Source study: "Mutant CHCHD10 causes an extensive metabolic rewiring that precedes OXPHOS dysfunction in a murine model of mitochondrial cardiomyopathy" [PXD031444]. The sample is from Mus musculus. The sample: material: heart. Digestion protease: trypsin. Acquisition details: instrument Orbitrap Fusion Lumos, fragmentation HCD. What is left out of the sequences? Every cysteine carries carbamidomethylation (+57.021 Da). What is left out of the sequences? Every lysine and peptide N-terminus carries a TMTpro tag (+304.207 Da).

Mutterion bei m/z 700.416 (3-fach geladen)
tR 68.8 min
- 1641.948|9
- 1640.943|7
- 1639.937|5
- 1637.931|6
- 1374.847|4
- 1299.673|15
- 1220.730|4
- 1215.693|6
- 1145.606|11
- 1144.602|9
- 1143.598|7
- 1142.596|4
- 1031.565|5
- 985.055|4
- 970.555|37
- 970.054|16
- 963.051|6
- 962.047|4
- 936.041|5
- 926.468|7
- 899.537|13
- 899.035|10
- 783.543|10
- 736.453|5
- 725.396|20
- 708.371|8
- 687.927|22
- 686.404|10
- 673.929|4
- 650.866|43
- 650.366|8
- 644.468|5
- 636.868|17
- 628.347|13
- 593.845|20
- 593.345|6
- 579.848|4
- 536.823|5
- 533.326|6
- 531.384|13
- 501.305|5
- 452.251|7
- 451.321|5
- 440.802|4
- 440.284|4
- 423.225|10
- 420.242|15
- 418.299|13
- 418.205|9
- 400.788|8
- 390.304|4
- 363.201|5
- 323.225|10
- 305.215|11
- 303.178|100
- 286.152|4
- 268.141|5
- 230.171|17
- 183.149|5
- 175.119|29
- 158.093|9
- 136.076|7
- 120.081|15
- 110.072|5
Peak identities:
* 136.076 = Y immonium
* 158.093 = y1-NH3
* 175.119 = y1
* 286.152 = y3-NH3
* 303.178 = y3
* 305.215 = whole tag
* 363.201 = y7 2+
* 390.304 = a1
* 400.788 = b4 2+
* 418.205 = y4
* 418.299 = b1
* 423.225 = int PPLN(+0.98)
* 440.802 = b5-NH3 2+
* 531.384 = b2
* 628.347 = y6
* 644.468 = b3
* 687.927 = b9 2+
* 708.371 = y7-NH3
* 725.396 = y7
* 736.453 = b10 2+
* 783.543 = b4-NH3
* 899.035 = b13 2+
* 899.537 = b13 2+ M+1
* 926.468 = y9
* 1299.673 = y12
* 1374.847 = b9
Top candidate: ILIRPLYSNPPLN(+0.98)GAR [0.99]
Modified residues: deamidation on N13
Explained intensity: 50%
Bond coverage: 10 of 15
Source protein: Aspartate aminotransferase, mitochondrial (Got2, P05202)
Position in protein: 310-325
Species: Mus musculus
Precursor neutral mass: 2098.226 Da
Residues the ladder does not order: P5-Y7, S8-N9, P11-L12, G14-A15